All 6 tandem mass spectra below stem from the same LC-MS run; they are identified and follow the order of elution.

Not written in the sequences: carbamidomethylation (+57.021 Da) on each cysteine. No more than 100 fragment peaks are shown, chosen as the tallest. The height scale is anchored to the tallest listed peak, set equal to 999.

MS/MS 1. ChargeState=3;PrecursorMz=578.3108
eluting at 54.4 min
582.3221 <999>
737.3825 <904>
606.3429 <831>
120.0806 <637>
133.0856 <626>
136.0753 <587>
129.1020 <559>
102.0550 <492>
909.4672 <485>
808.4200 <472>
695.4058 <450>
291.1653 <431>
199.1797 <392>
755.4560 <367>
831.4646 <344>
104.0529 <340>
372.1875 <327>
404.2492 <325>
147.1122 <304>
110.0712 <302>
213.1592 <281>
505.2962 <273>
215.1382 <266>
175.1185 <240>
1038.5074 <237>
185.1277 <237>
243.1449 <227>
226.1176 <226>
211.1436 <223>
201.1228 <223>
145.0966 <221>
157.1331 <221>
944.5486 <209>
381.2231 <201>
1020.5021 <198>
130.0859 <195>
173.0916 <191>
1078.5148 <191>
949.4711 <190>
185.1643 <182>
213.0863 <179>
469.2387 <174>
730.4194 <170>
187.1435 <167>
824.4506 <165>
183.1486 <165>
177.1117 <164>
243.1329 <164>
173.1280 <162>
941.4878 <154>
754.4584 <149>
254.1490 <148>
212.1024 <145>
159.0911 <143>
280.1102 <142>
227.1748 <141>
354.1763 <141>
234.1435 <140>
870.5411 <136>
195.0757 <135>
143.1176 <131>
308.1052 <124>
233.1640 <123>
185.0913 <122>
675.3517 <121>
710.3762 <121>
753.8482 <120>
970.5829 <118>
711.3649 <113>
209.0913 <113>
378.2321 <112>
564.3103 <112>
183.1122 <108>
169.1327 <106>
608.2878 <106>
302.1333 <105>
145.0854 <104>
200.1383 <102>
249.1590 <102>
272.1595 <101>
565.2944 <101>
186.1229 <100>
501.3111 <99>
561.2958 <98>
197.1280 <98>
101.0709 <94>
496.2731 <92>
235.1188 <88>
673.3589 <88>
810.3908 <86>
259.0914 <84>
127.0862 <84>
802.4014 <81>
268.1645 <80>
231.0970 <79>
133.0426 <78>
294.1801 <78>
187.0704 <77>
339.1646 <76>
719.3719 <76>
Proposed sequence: NKEPLIETAMTTLGSK, confident
Molecular formula: C74H129N19O26S
Precursor mass error: +1.7 ppm
Share of listed intensity explained: 44%
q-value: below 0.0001
Interpreted peaks: [(102.0550, "imm E"), (104.0529, "imm M"), (129.1020, "y1-H2O"), (130.0859, "y1-NH3"), (147.1122, "y1"), (226.1176, "b2-NH3"), (234.1435, "y2"), (243.1449, "b2"), (254.1490, "TLG-H2O internal"), (272.1595, "TLG internal"), (291.1653, "y3"), (302.1333, "ETA internal"), (354.1763, "b3-H2O"), (372.1875, "b3"), (404.2492, "y4"), (469.2387, "b4"), (505.2962, "y5"), (564.3103, "b5-H2O"), (565.2944, "b5-NH3"), (582.3221, "b5"), (606.3429, "y6"), (695.4058, "b6"), (719.3719, "y7-H2O"), (737.3825, "y7"), (808.4200, "y8"), (824.4506, "b7"), (909.4672, "y9"), (1020.5021, "y10-H2O"), (1038.5074, "y10")]

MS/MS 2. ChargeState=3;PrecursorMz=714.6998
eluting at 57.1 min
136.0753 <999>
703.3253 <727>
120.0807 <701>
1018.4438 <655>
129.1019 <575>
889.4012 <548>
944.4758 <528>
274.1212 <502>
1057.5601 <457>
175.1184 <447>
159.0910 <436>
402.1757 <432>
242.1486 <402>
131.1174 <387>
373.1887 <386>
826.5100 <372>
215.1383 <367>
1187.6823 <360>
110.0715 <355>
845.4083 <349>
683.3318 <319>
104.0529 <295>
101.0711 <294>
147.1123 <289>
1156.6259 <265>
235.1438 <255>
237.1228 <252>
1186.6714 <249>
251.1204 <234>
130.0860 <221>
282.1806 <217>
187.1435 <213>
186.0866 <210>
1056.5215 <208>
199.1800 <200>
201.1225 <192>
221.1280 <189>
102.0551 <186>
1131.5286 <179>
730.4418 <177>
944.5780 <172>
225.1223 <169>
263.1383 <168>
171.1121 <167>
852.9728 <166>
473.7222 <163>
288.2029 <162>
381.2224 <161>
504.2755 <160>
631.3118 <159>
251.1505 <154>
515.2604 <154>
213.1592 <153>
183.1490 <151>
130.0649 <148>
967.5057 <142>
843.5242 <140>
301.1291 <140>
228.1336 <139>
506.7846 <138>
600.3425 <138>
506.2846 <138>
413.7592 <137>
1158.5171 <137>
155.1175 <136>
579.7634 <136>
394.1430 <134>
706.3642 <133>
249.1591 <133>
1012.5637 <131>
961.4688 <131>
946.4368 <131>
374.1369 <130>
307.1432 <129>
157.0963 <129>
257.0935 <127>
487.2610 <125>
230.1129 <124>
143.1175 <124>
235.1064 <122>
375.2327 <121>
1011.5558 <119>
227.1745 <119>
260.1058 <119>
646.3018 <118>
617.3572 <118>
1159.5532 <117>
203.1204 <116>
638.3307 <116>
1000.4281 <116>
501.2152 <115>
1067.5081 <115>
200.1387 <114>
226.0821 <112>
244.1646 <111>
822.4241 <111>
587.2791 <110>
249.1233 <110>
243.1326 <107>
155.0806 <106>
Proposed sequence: TYHLKPGTLIEWGNNWGR, probable
Molecular formula: C99H144N28O26
Precursor mass error: -1.4 ppm
Share of listed intensity explained: 28%
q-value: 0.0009
Interpreted peaks: [(102.0551, "imm E"), (110.0715, "imm H"), (136.0753, "imm Y"), (159.0910, "imm W"), (175.1184, "y1"), (237.1228, "a2"), (402.1757, "b3"), (487.2610, "a4"), (501.2152, "y8-NH3++"), (506.2846, "b9++"), (506.7846, "b9++ iso1"), (515.2604, "b4"), (646.3018, "y5"), (703.3253, "y6"), (889.4012, "y7"), (1000.4281, "y8-H2O"), (1011.5558, "b9"), (1012.5637, "b9 iso1"), (1018.4438, "y8"), (1131.5286, "y9")]

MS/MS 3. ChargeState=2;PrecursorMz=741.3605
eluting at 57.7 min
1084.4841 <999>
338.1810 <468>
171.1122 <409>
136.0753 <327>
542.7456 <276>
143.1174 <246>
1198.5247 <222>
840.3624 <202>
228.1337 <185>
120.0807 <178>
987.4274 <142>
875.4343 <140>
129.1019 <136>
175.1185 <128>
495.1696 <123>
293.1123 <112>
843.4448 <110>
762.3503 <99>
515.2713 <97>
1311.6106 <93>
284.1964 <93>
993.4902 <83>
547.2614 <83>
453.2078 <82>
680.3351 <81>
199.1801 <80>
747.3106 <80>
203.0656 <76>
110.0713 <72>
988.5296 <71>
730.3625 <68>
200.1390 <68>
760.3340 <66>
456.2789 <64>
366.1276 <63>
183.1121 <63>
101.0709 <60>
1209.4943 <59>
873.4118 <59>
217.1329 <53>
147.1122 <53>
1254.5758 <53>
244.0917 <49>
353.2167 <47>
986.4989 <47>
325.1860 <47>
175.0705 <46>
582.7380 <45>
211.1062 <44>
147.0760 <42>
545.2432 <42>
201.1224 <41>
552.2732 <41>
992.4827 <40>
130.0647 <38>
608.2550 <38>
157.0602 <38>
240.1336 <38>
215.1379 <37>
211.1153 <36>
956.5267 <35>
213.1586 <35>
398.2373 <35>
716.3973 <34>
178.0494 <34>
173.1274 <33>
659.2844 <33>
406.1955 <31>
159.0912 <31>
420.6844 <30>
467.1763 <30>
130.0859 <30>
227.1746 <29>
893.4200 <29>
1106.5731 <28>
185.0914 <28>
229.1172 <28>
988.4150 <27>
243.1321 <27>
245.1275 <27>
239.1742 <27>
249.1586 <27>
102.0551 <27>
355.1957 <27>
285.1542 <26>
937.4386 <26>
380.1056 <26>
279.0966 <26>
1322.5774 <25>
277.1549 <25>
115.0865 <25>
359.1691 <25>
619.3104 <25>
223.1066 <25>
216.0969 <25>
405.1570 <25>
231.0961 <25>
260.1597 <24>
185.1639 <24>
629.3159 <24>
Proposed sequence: AVLNPFCQVDYR, confident
Molecular formula: C66H100N18O19S
Precursor mass error: -4.6 ppm
Share of listed intensity explained: 58%
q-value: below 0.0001
Interpreted peaks: [(101.0709, "imm Q"), (120.0807, "imm F"), (136.0753, "imm Y"), (143.1174, "a2"), (171.1122, "b2"), (175.1185, "y1"), (185.1639, "VL-CO internal"), (200.1390, "LN-CO internal"), (213.1586, "VL internal"), (217.1329, "PF-CO internal"), (228.1337, "LN internal"), (245.1275, "PF internal"), (279.0966, "DY internal"), (284.1964, "b3"), (325.1860, "LNP internal"), (338.1810, "y2"), (359.1691, "NPF internal"), (398.2373, "b4"), (405.1570, "PFC internal"), (420.6844, "y6++"), (453.2078, "y3"), (542.7456, "y8++"), (552.2732, "y4"), (680.3351, "y5"), (747.3106, "PFCQVD internal"), (840.3624, "y6"), (987.4274, "y7"), (1084.4841, "y8"), (1198.5247, "y9"), (1311.6106, "y10")]

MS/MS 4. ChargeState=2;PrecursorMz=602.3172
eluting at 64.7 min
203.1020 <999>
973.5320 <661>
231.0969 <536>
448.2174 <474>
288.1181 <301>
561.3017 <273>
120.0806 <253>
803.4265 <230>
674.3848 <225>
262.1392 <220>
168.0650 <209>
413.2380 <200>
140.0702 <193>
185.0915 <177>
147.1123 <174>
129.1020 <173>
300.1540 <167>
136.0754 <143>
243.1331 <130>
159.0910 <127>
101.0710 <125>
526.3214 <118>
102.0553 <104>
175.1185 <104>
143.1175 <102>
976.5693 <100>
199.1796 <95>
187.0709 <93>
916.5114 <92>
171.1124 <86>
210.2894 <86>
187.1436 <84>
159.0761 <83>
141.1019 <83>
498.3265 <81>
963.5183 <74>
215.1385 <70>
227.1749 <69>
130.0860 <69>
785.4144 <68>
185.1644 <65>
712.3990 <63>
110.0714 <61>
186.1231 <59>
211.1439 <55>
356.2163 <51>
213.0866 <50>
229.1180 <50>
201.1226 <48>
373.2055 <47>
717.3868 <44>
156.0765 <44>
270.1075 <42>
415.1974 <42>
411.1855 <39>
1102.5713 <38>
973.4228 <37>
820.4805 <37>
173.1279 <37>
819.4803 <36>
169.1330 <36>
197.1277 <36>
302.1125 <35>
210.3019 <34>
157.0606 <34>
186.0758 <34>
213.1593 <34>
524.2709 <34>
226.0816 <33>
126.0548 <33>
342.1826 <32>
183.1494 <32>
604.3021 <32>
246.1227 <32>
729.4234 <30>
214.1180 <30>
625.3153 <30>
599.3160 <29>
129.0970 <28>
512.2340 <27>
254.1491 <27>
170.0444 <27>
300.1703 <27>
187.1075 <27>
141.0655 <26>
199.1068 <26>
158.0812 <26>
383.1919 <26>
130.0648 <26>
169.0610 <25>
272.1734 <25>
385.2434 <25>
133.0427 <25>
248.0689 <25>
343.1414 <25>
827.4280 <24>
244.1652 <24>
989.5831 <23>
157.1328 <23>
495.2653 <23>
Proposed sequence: TEGLELLWDK, confident
Molecular formula: C55H86N12O18
Precursor mass error: +1.3 ppm
Share of listed intensity explained: 64%
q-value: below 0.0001
Interpreted peaks: [(102.0553, "imm E"), (129.1020, "y1-H2O"), (130.0860, "y1-NH3"), (143.1175, "GL-CO internal"), (147.1123, "y1"), (159.0761, "EG-CO internal"), (159.0910, "imm W"), (169.0610, "EG-H2O internal"), (171.1124, "GL internal"), (187.0709, "EG internal"), (199.1796, "LL-CO internal"), (203.1020, "a2"), (213.0866, "b2-H2O"), (215.1385, "LE-CO internal"), (227.1749, "LL internal"), (231.0969, "b2"), (243.1331, "LE internal"), (262.1392, "y2"), (270.1075, "b3-H2O"), (272.1734, "LW-CO internal"), (288.1181, "b3"), (300.1540, "EGL internal"), (300.1703, "LW internal"), (302.1125, "WD internal"), (356.2163, "LEL internal"), (383.1919, "b4-H2O"), (413.2380, "GLEL internal"), (415.1974, "LWD internal"), (448.2174, "y3"), (512.2340, "b5-H2O"), (561.3017, "y4"), (625.3153, "b6-H2O"), (674.3848, "y5"), (785.4144, "y6-H2O"), (803.4265, "y6"), (916.5114, "y7"), (973.5320, "y8"), (1102.5713, "y9")]

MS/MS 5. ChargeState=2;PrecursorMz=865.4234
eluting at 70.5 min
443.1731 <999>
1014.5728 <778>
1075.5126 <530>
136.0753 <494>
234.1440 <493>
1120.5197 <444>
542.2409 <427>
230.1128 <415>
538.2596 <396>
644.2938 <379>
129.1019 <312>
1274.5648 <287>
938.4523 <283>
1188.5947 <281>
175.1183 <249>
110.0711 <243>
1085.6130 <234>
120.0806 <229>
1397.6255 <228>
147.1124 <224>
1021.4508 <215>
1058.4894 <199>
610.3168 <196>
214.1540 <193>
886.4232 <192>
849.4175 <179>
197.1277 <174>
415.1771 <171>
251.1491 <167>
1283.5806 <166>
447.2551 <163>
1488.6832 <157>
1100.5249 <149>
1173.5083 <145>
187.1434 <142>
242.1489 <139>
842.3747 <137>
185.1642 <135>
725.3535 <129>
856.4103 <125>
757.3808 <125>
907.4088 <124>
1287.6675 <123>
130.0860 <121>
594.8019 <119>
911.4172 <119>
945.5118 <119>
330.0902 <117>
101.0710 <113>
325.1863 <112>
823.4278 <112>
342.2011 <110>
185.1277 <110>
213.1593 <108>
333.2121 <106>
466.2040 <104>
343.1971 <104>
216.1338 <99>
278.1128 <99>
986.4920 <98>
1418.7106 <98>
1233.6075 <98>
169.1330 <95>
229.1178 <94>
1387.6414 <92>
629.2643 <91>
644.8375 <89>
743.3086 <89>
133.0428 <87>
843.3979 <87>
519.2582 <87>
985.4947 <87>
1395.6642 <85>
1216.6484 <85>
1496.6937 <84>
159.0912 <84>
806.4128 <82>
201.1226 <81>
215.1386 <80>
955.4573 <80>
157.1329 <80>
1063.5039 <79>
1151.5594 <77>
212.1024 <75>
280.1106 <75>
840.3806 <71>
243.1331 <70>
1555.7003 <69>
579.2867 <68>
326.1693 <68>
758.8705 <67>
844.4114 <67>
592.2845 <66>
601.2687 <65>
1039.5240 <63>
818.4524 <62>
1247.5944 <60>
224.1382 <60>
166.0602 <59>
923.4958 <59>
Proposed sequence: QLTITDFADNFTTSR, confident
Molecular formula: C75H116N20O27
Precursor mass error: +0.2 ppm
Share of listed intensity explained: 16%
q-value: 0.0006
Interpreted peaks: [(101.0710, "a1"), (120.0806, "imm F"), (175.1183, "y1"), (214.1540, "a2"), (224.1382, "b2-H2O"), (242.1489, "b2"), (325.1863, "b3-H2O"), (326.1693, "b3-NH3"), (343.1971, "b3"), (629.2643, "y11-NH3++"), (725.3535, "y6"), (840.3806, "y7"), (856.4103, "p-H2O++"), (911.4172, "y8"), (1058.4894, "y9"), (1173.5083, "y10"), (1274.5648, "y11"), (1387.6414, "y12"), (1488.6832, "y13")]

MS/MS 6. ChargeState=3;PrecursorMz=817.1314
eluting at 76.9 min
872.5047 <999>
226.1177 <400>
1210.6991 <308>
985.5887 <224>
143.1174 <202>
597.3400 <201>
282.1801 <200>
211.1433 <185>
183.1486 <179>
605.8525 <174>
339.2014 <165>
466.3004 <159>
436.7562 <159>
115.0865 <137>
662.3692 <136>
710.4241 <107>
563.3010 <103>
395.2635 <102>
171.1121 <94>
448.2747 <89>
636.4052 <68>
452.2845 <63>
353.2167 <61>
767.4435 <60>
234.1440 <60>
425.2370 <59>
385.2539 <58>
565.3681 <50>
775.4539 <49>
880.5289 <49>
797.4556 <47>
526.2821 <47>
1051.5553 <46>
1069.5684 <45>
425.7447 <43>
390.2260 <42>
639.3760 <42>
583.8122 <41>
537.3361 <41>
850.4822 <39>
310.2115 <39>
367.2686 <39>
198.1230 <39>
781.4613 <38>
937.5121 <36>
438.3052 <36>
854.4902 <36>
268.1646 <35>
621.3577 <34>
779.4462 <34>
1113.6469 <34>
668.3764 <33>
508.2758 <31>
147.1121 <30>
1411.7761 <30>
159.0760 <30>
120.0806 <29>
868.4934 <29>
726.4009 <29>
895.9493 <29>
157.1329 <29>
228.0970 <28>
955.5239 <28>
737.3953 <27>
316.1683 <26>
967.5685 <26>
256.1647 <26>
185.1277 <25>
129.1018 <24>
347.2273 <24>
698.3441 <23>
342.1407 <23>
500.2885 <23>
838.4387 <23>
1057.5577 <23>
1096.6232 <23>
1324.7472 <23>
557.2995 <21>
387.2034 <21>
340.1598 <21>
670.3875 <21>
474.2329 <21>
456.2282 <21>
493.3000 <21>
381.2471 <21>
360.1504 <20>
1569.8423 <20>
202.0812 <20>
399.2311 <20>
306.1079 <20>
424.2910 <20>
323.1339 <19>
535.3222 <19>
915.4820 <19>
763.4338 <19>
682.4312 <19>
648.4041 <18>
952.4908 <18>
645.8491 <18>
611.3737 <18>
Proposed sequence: AVPLALAMLSASNPQLPIVDTLSK, confident
Molecular formula: C110H189N27O33S
Precursor mass error: +2.5 ppm
Share of listed intensity explained: 76%
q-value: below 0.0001
Interpreted peaks: [(129.1018, "y1-H2O"), (143.1174, "a2"), (147.1121, "y1"), (157.1329, "LA-CO internal"), (159.0760, "SA internal"), (171.1121, "b2"), (183.1486, "PL-CO internal"), (185.1277, "LA internal"), (198.1230, "PQ-CO internal"), (202.0812, "SN internal"), (211.1433, "PL internal"), (226.1177, "PQ internal"), (234.1440, "y2"), (256.1647, "ALA internal"), (268.1646, "b3"), (282.1801, "PLA internal"), (310.2115, "VPL internal"), (316.1683, "LAM internal"), (339.2014, "PQL internal"), (340.1598, "NPQ internal"), (347.2273, "y3"), (360.1504, "SASN internal"), (381.2471, "b4"), (387.2034, "ALAM internal"), (395.2635, "PLAL internal"), (424.2910, "a5"), (425.2370, "PIVD internal"), (436.7562, "y8++"), (448.2747, "y4"), (452.2845, "b5"), (466.3004, "PLALA internal"), (493.3000, "y9++"), (526.2821, "PIVDT internal"), (563.3010, "y5"), (565.3681, "b6"), (597.3400, "y11-NH3++"), (605.8525, "y11++"), (636.4052, "b7"), (648.4041, "PQLPIV internal"), (662.3692, "y6"), (767.4435, "b8"), (775.4539, "y7"), (854.4902, "y8-H2O"), (872.5047, "y8"), (880.5289, "b9"), (967.5685, "b10"), (985.5887, "y9"), (1096.6232, "y10-NH3"), (1113.6469, "y10"), (1210.6991, "y11"), (1324.7472, "y12"), (1411.7761, "y13"), (1569.8423, "y15")]

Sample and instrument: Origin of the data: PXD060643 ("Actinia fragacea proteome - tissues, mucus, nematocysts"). The sample comes from Actinia fragacea. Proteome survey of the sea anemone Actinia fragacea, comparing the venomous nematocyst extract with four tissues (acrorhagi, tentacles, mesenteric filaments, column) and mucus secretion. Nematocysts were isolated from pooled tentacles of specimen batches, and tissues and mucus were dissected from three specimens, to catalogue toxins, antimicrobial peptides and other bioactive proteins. The sample: material: nematocysts; extract: SDT buffer protein extract, trypsin digest. Cleavage enzyme: trypsin. Acquired on Q Exactive HF.